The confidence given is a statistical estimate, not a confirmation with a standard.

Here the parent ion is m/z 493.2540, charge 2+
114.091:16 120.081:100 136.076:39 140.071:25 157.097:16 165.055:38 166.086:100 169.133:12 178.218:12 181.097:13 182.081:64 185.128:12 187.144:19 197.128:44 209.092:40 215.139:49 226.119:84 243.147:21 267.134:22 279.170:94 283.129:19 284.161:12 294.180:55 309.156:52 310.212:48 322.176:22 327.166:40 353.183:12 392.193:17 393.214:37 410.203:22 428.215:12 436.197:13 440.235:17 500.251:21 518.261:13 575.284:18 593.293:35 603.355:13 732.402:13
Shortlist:
  [Gln->pyro-Glu]-QPIAPQTTF | very strong, 99%
Modified residues: cyclisation to pyroglutamate on the N-terminus
Elemental formula: C46H68N10O14
Error: +1.8 ppm
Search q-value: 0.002
Taxon: Homo sapiens
Measured neutral mass: 984.493 Da
What each peak is: 120.081 is imm. F, 166.086 is y1, 294.180 is a3, 309.156 is internal-PQT-H2O, 209.092 is b2, 327.166 is internal-PQT, 393.214 is b4, 593.293 is y5, 322.176 is b3, 267.134 is y2, 575.284 is y5-H2O, 181.097 is a2, 428.215 is internal-PQTT

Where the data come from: Derived from Homo sapiens. Sample details: extract: HLA-I bound peptides (immunoprecipitation). Data were acquired on peptides that had not been treated with a protease. The spectra come from Orbitrap Fusion Lumos, and fragmentation was by HCD.